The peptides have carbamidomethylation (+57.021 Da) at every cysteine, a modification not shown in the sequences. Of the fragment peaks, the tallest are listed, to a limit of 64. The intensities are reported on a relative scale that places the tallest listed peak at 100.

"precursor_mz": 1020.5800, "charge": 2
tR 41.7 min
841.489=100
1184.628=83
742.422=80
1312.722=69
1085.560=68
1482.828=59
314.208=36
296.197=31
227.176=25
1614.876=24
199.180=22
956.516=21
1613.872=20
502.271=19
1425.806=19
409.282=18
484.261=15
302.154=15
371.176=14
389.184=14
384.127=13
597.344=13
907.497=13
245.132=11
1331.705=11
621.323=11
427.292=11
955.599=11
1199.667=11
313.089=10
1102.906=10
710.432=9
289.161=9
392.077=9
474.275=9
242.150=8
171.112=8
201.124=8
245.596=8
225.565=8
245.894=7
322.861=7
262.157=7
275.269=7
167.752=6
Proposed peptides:
  LISLMGLKVEDVPGVTVNR (confidence 99%)
Modifications: none | Mass error: +0.3 ppm | Bond coverage: 12 of 18 | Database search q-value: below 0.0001 | From protein: acetyl-CoA C-acyltransferase (Fjoh_4755, A5FAL9) | Protein's organism: Flavobacterium johnsoniae | Measured neutral mass: 2039.145 Da | Order not shown by the fragments: P13-V17, N18-R19
Assigned peaks:
171.112 → internal GL
199.180 → a(2)
201.124 → internal IS
227.176 → b(2)
245.132 → internal LM
289.161 → y(2)
296.197 → b(3)-H2O
302.154 → internal LMG
314.208 → b(3)
389.184 → internal SLMG
409.282 → b(4)-H2O
427.292 → b(4)
597.344 → b(6)-H2O
710.432 → b(7)-H2O
742.422 → y(7)
841.489 → y(8)
907.497 → y(17) 2+
955.599 → b(9)
956.516 → y(9)
1085.560 → y(10)
1184.628 → y(11)
1199.667 → b(11)
1312.722 → y(12)
1425.806 → y(13)
1482.828 → y(14)
1613.872 → y(15)
1614.876 → y(15) M+1

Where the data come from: Species of origin: Flavobacterium johnsoniae UW101. Sample conditions: strain: UW101; extract: SDS-PAGE gel bands, trypsin digest. Proteolysis was carried out with trypsin. These spectra were measured on Orbitrap Fusion Lumos.